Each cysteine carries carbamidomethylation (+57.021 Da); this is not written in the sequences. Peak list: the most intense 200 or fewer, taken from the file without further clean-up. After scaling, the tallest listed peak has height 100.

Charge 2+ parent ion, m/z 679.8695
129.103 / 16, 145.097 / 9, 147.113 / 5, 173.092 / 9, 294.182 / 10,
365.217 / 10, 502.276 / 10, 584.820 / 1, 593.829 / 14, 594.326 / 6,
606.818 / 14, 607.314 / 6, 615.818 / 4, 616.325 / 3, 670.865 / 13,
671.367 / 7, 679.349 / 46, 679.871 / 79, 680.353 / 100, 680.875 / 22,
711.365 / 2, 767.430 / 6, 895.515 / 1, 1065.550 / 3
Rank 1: TASGFKHKHAFK
Confidence in the match: secure, 99%
Calculated monoisotopic mass: 1357.7255 Da | Error: -0.8 ppm | Cleavages seen: 7 of 11 | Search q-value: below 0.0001 | Neutral mass: 1357.724 Da | Residues whose order the peaks leave open: T1-A2, S3-F5, H7-K8
Peak identities: y1 147.113 | y2 294.182 | y3 365.217 | y4 502.276 | y6 767.430 | y7 895.515 | y10^2 593.829 | b2 173.092 | b10 1065.550 | b11^2 606.818 | y1-18 129.103 | y10-18^2 584.820 | b7-18 711.365 | a2 145.097 | precursor-18^2 670.865 | precursor^2 679.871 | y10^2+i 594.326 | b11^2+i 607.314 | precursor-18^2+i 671.367

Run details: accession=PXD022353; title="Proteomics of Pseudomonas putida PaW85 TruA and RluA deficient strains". Material from Pseudomonas putida KT2440 was analysed. Conditions of this sample: strain: PaW85 (KT2440 isogenic); material: whole cells; genotype: rluA deletion; medium: M9 glucose + casamino acids; time: mid-log phase. Protein digestion was performed with trypsin. These spectra were measured on LTQ Orbitrap XL.